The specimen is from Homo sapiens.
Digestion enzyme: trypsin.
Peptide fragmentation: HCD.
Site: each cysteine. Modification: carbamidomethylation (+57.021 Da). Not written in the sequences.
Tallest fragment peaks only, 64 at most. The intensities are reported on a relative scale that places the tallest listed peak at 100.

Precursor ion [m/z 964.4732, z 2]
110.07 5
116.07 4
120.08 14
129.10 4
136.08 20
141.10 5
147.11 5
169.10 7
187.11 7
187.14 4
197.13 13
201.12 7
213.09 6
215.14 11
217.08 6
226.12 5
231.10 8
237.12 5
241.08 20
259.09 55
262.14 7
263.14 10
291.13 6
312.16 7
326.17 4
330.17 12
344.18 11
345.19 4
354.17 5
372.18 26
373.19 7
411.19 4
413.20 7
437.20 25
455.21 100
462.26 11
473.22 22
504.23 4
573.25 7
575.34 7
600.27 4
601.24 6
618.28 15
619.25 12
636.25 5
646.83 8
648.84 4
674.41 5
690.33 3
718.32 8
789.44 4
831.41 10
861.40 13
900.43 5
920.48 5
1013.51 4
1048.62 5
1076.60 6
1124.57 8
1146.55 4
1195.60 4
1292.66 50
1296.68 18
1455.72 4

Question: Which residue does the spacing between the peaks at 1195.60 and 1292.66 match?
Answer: The interval measures 97.06 and matches proline (P), residue mass 97.05.

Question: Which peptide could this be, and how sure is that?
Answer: [Acetyl]-TDITYPAGFMDVISIDK - near certain

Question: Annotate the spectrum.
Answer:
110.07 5 unknown
116.07 4 a1
120.08 14 immonium F
129.10 4 y1-H2O
136.08 20 immonium Y
141.10 5 PA-CO internal
147.11 5 y1
169.10 7 PA internal
187.11 7 unknown
187.14 4 IT-CO internal
197.13 13 IT-H2O internal
201.12 7 IS internal
213.09 6 unknown
215.14 11 IT internal
217.08 6 unknown
226.12 5 PAG internal
231.10 8 a2
237.12 5 unknown
241.08 20 b2-H2O
259.09 55 b2
262.14 7 y2
263.14 10 unknown
291.13 6 unknown
312.16 7 DIT-H2O internal
326.17 4 unknown
330.17 12 DIT internal
344.18 11 a3
345.19 4 unknown
354.17 5 b3-H2O
372.18 26 b3
373.19 7 PAGF internal
411.19 4 unknown
413.20 7 unknown
437.20 25 unknown
455.21 100 b4-H2O
462.26 11 y4
473.22 22 b4
504.23 4 PAGFM internal
573.25 7 unknown
575.34 7 y5
600.27 4 unknown
601.24 6 unknown
618.28 15 b5-H2O
619.25 12 unknown
636.25 5 unknown
646.83 8 y12^2
648.84 4 unknown
674.41 5 y6
690.33 3 unknown
718.32 8 unknown
789.44 4 y7
831.41 10 unknown
861.40 13 b8
900.43 5 unknown
920.48 5 y8
1013.51 4 unknown
1048.62 5 unknown
1076.60 6 unknown
1124.57 8 y10
1146.55 4 unknown
1195.60 4 y11
1292.66 50 y12
1296.68 18 unknown
1455.72 4 y13

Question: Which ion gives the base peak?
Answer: m/z 455.21: b4-H2O, the first 4 residues (TDIT), charge 1+ after loss of water.

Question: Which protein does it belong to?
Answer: Small ribosomal subunit protein eS4, X isoform (RPS4X, P62701), residues 78 to 94.